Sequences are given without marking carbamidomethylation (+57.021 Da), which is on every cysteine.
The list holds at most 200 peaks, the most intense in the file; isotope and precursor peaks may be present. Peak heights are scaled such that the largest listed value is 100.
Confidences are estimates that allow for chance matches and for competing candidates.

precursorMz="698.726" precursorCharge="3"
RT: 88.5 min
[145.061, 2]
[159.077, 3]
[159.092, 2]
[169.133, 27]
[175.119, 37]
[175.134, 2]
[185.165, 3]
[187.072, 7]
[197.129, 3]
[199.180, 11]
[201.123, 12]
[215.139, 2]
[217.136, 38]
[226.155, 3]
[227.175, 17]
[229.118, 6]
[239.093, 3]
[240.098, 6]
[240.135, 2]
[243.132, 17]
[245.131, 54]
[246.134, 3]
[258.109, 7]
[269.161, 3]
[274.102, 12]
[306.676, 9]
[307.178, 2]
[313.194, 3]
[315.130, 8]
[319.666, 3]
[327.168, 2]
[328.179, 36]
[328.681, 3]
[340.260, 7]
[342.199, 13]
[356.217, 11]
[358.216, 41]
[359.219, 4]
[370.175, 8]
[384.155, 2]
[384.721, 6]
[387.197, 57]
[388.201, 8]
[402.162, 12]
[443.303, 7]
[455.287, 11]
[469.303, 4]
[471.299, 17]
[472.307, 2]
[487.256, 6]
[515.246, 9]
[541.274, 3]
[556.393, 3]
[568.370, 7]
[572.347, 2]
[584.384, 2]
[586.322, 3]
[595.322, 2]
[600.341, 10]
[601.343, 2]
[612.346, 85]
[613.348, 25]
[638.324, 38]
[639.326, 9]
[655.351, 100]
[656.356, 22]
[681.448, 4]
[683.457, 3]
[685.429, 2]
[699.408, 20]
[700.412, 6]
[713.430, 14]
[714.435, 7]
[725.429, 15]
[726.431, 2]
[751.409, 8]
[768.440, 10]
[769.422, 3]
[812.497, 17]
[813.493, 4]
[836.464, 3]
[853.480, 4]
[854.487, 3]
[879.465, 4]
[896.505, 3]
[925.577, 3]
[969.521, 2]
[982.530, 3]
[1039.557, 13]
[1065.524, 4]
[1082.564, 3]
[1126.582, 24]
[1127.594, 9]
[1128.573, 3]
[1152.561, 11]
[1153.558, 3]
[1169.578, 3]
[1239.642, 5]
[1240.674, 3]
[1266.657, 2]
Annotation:
| m/z | ion |
|---|---|
| 655.351 | y5 |
| 387.197 | y3 |
| 245.131 | b2 |
| 358.216 | b3 |
| 638.324 | y5-NH3 |
| 217.136 | a2 |
| 175.119 | y1 |
| 328.179 | y5++ |
| 656.356 | y5 M+1 |
| 471.299 | b4 |
| 243.132 | int(LE) |
| 812.497 | b7 |
| 227.175 | int(LL) |
| 713.430 | b6 |
| 342.199 | int(LEV) |
| 201.123 | int(IS) |
| 402.162 | int(SGEQ) |
| 274.102 | int(SGE) |
| 199.180 | int(LL-CO) |
| 1152.561 | y10-NH3 |
| 455.287 | int(LLEV) |
| 356.217 | int(LLE) |
| 768.440 | y6 |
| 639.326 | y5-NH3 M+1 |
| 315.130 | int(GEQ) |
| 370.175 | y3-NH3 |
| 388.201 | y3 M+1 |
| 751.409 | y6-NH3 |
| 714.435 | b6 M+1 |
| 443.303 | a4 |
| 340.260 | int(LLL) |
| 187.072 | int(GE) |
| 258.109 | int(EQ) |
| 229.118 | int(EV) |
| 240.098 | int(EQ-H2O) |
| 384.721 | y6++ |
| 879.465 | y7-NH3 |
| 813.493 | b7 M+1 |
| 359.219 | b3 M+1 |
| 1065.524 | y9-NH3 |
| 469.303 | int(LLLE) |
| 1153.558 | y10-NH3 M+1 |
| 319.666 | y5-NH3++ |
| 269.161 | int(PK[Carbamyl]) |
| 246.134 | b2 M+1 |
| 982.530 | y17-NH3++ |
| 159.077 | int(GE-CO) |
| 328.681 | y5++ M+1 |
| 1082.564 | y9 |
| 925.577 | b8 |
| 541.274 | y4-NH3 |
| 685.429 | a6 |
| 584.384 | b5 |
| 145.061 | int(SG) |
| 215.139 | int(LE-CO) |
Best match: LMLLLEVISGEQLPK[Carbamyl]PDR
Estimated confidence: 0.90
Lower-ranked matches: none
Modifications: carbamylation on K15
Chemical formula: C93H160N24O28S
Monoisotopic mass: 2093.1555 Da
Bonds covered: 12 of 17
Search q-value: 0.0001
Source protein: F-actin cross-linking protein (DPMN_090261, A0A9D4KXE1)
Taxon: Dreissena polymorpha

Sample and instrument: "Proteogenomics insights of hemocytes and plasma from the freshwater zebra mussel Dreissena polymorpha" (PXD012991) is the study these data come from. Material from Dreissena polymorpha was analysed. Digested with trypsin. For these measurements the instrument was Q Exactive.